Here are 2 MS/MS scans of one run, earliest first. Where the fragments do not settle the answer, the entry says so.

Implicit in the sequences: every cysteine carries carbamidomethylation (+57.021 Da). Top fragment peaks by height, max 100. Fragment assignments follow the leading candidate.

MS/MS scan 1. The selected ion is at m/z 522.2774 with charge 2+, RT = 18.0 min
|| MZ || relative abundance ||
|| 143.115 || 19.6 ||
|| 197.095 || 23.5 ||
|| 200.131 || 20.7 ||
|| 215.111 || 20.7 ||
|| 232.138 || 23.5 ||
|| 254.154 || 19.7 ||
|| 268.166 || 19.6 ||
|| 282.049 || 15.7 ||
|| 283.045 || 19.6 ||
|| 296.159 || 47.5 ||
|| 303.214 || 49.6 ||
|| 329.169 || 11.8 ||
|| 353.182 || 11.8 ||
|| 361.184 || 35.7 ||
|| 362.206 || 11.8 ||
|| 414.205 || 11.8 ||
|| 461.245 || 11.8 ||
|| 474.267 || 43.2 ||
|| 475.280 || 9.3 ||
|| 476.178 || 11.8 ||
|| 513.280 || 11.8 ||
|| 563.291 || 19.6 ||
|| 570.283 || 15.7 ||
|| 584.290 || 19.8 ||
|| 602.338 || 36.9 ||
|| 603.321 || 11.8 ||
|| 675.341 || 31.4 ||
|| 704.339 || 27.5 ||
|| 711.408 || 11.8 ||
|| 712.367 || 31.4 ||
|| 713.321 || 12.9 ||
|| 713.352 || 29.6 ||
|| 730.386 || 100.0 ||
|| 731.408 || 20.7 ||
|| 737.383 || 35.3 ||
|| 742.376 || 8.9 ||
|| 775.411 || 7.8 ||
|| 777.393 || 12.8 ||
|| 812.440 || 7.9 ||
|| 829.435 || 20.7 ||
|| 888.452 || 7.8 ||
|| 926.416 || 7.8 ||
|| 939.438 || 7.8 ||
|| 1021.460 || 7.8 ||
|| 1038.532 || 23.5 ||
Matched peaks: nothing assigned
Peptide: unidentified

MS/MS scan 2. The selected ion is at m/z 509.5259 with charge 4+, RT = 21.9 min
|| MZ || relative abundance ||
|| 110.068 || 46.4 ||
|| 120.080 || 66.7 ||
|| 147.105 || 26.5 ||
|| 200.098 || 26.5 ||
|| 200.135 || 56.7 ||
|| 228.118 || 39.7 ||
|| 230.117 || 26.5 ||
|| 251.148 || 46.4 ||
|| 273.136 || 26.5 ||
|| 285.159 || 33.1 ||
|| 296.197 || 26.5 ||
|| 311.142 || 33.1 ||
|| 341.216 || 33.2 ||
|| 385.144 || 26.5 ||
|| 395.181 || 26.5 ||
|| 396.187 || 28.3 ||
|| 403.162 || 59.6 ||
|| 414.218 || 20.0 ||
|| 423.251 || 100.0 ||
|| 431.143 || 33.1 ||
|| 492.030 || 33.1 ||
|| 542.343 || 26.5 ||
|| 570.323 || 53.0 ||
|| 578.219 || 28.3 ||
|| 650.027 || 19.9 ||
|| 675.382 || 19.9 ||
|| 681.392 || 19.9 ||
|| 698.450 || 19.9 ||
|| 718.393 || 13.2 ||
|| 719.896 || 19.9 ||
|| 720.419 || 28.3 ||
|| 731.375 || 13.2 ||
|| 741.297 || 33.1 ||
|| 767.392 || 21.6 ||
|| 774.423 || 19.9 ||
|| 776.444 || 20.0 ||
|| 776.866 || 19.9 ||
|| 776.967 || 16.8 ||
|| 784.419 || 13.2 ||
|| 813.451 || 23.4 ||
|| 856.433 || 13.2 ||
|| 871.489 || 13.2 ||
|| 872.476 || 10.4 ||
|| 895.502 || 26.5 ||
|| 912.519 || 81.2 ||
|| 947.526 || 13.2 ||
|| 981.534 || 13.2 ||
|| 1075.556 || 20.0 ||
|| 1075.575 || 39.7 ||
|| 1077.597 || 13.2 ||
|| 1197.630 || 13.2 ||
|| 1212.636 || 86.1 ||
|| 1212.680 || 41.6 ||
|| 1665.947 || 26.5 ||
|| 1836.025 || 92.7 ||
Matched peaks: nothing assigned
Peptide: no confident match

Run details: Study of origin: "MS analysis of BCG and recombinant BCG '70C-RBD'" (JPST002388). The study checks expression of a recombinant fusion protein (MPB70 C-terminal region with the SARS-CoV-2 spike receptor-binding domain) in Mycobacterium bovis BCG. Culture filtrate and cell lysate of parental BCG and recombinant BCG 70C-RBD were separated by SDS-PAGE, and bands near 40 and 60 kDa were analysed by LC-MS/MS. Sample conditions: organism: Mycobacterium bovis BCG; medium: Sauton medium; extract: SDS-PAGE gel band, in-gel trypsin digest. Digestion enzyme: trypsin. The instrument was TripleTOF 5600.